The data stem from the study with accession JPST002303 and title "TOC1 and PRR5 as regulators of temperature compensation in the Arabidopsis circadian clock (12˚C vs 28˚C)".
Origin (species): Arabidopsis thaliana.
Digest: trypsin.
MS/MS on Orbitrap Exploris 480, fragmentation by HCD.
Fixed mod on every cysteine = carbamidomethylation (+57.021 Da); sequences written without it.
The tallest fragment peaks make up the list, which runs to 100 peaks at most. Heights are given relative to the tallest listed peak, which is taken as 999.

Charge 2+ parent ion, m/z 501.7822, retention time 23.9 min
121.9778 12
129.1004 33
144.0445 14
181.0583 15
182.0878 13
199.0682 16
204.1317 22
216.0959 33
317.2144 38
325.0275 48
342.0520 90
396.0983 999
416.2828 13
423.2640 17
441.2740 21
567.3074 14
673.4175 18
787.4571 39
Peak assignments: 204.13 [y2 +GK], 317.21 [y3 +L], 416.28 [y4 +V], 673.42 [y7 +SGL], 787.46 [y8 +N], 216.10 [b2 +SQ], 129.10 [y1-H2O], 199.07 [b2-NH3]
Possible identities:
1. SQNSGLVLGK [90%]
Chemical formula: C42H75N13O15 | Intensity explained: 15% | Backbone bonds with an ion: 5 of 9 | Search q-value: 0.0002 | Neutral mass: 1001.550 Da | Residues whose order the peaks leave open: S1-Q2, S4-L6, G9-K10